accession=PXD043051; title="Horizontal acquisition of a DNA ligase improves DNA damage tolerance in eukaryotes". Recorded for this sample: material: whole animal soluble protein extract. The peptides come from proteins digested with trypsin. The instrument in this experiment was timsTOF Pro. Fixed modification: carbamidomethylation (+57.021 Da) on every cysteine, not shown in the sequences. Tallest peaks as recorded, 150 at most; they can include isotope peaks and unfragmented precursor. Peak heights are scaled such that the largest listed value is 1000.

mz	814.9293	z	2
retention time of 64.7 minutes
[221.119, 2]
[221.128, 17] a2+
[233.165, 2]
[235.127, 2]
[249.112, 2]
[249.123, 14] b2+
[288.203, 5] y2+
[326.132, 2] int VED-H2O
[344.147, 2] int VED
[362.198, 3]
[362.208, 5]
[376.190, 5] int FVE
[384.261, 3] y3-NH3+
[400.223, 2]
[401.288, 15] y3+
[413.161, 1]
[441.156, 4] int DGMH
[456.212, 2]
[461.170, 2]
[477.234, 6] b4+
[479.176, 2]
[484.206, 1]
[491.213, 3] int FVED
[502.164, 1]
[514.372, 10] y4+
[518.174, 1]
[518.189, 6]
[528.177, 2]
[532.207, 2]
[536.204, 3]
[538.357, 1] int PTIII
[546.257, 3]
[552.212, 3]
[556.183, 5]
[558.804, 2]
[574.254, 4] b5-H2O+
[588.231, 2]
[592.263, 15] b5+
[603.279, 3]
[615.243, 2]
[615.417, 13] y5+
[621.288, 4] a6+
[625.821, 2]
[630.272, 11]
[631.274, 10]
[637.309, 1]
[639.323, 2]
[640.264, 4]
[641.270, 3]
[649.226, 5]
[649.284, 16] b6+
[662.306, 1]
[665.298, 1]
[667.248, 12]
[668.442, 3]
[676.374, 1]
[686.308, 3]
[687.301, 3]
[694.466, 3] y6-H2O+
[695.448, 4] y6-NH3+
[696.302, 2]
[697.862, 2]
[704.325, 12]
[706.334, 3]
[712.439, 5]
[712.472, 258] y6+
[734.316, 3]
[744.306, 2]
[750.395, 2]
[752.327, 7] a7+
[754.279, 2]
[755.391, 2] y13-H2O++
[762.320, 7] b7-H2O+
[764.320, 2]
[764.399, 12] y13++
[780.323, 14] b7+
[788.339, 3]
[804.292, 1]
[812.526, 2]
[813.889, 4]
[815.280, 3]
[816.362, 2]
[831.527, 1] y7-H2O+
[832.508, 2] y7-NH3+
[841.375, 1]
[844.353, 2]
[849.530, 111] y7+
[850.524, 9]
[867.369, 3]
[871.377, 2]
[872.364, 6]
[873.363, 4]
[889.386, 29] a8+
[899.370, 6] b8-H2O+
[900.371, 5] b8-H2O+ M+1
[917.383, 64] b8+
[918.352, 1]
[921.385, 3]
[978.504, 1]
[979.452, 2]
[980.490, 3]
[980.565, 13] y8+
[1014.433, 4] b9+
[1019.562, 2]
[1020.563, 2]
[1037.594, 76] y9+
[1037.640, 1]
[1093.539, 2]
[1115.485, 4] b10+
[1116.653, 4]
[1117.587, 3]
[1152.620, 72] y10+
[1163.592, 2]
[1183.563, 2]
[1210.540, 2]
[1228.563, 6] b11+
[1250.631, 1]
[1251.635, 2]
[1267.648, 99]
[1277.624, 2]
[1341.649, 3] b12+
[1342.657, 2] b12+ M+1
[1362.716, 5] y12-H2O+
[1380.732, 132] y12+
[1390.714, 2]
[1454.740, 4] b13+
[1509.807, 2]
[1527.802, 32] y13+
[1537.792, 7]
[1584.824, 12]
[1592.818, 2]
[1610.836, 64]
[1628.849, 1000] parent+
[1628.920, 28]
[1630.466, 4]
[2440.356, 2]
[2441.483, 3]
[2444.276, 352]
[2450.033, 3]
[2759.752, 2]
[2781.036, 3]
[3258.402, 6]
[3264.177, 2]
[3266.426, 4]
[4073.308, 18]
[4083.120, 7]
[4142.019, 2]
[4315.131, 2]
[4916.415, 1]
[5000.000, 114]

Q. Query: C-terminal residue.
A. It is arginine (R).

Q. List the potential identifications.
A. TFVEDGMHPTIIIR [very strong]